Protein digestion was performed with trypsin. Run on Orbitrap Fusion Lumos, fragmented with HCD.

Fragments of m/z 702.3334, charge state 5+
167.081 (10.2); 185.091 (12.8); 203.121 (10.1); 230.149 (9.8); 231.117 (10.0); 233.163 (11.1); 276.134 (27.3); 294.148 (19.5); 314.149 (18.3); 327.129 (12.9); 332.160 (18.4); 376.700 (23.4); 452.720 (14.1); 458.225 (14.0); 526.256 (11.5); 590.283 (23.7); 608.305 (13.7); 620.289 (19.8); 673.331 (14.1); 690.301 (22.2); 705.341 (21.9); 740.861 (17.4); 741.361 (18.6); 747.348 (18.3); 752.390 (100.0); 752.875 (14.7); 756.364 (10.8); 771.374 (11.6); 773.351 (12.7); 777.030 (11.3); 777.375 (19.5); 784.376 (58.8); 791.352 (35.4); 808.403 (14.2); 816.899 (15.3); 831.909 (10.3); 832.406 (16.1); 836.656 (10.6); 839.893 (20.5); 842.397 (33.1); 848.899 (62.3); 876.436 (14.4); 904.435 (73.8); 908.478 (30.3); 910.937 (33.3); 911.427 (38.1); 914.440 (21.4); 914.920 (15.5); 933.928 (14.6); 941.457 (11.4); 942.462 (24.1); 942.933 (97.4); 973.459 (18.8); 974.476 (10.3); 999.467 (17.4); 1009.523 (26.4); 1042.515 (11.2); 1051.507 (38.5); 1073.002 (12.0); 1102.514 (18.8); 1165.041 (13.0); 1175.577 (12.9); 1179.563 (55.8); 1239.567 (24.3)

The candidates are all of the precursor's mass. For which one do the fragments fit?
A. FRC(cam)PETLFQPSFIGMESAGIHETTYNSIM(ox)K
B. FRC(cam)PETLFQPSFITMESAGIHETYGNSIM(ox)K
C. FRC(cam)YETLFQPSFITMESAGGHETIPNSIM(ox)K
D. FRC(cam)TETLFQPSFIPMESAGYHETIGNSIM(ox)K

FRC(cam)PETLFQPSFIGMESAGIHETTYNSIM(ox)K, labeled A. Tally of matched b and y ions: 24 for A, 15 for B, 2 for C and 2 for D.

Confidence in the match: almost certain
Annotation: 294.148 = y2, 608.305 = y5, 771.374 = y6, 973.459 = y8, 1102.514 = y9, 1239.567 = y10, 620.289 = y10²⁺, 705.341 = y12²⁺, 740.861 = y13²⁺, 784.376 = y14²⁺, 848.899 = y15²⁺, 942.933 = y17²⁺, 999.467 = y18²⁺, 1073.002 = y19²⁺, 1165.041 = y21²⁺, 777.030 = y21³⁺, 690.301 = b5, 791.352 = b6, 904.435 = b7, 452.720 = b7²⁺, 1051.507 = b8, 526.256 = b8²⁺, 1179.563 = b9, 590.283 = b9²⁺, 230.149 = y2-CH4SO, 1175.577 = y10-CH4SO, 816.899 = y15-CH4SO²⁺, 839.893 = y15-H2O²⁺, 933.928 = y17-H2O²⁺, 773.351 = b6-H2O, 673.331 = b11-H2O²⁺, 747.348 = b12-NH3²⁺, 831.909 = b14-H2O²⁺, 832.406 = b14-NH3²⁺, 876.436 = a7, 167.081 = PS-H2O internal, 185.091 = PS internal, 276.134 = FQ internal, 314.149 = PSF-H2O internal, 332.160 = PSF internal, 741.361 = y13²⁺ 13C